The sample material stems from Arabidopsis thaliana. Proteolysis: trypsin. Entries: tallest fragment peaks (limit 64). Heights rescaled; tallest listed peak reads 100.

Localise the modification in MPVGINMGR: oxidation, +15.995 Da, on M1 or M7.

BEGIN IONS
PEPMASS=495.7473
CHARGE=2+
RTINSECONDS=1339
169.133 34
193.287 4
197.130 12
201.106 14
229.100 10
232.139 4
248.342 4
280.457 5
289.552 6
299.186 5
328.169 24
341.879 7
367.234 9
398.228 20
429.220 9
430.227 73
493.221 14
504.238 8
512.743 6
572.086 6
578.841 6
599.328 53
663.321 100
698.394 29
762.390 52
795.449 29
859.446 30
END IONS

Evidence: y8 2+ at 430.227, y6 at 663.321 and y7 at 762.390. Fits M7. Does not fit M1. The modification sits at M7, so the peptide is MPVGINM(ox)GR.

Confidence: 0.99
Peak annotations:
  169.133 int(PV-CO)
  197.130 int(PV)
  201.106 a2
  229.100 b2
  232.139 y2
  328.169 b3
  367.234 int(PVGI)
  398.228 y8-CH4SO 2+
  429.220 y4-CH4SO
  430.227 y8 2+
  493.221 y4
  599.328 y6-CH4SO
  663.321 y6
  698.394 y7-CH4SO
  762.390 y7
  795.449 y8-CH4SO
  859.446 y8